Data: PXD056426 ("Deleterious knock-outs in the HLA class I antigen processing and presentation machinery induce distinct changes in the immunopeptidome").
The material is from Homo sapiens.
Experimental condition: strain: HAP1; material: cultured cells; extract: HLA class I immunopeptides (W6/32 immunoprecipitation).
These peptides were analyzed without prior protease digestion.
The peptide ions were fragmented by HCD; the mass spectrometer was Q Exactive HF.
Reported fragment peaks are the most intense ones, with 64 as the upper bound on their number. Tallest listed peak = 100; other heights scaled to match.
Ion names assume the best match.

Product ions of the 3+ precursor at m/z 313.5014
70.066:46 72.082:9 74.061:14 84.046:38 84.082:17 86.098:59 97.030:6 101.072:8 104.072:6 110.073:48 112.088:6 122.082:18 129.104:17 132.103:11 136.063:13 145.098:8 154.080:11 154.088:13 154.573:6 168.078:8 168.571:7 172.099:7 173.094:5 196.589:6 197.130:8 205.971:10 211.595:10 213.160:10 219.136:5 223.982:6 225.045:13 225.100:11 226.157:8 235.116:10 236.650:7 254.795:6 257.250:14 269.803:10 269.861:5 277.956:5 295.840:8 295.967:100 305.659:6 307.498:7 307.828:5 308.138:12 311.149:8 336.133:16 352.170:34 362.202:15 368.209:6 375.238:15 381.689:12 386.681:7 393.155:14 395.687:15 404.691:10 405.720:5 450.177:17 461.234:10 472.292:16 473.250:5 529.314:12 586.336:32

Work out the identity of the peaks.
70.066 -> immonium P; 84.046 -> immonium Q-NH3; 86.098 -> immonium L/I; 101.072 -> a1; 110.073 -> immonium H; 112.088 -> immonium R-NH3; 132.103 -> y1; 168.078 -> b3-H2O++; 168.571 -> b3-NH3++; 196.589 -> b4-H2O++; 219.136 -> y2; 225.100 -> b5-H2O++; 236.650 -> y4++; 307.498 -> prec-H2O+++; 307.828 -> prec-NH3+++; 336.133 -> b3-NH3; 352.170 -> b7-NH3++; 362.202 -> y7++; 368.209 -> internal GGPR; 375.238 -> y3; 393.155 -> b4-NH3; 395.687 -> b8-NH3++; 405.720 -> y8++; 450.177 -> b5-NH3; 472.292 -> y4; 529.314 -> y5; 586.336 -> y6

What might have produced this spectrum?
QSHGGPRSL
Match probability: 0.99

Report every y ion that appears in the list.
y1, y2, y3, y4, y5, y6, y7 and y8.

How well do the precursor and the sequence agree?
Calculated m/z 313.4983 implies an error of +10.0 ppm.

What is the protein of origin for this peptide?
TRAF-type zinc finger domain-containing protein 1 (TRAFD1, O14545), residues 271 to 279.

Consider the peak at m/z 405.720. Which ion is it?
m/z 405.720 represents y8++, namely the last 8 residues (SHGGPRSL), charge 2+.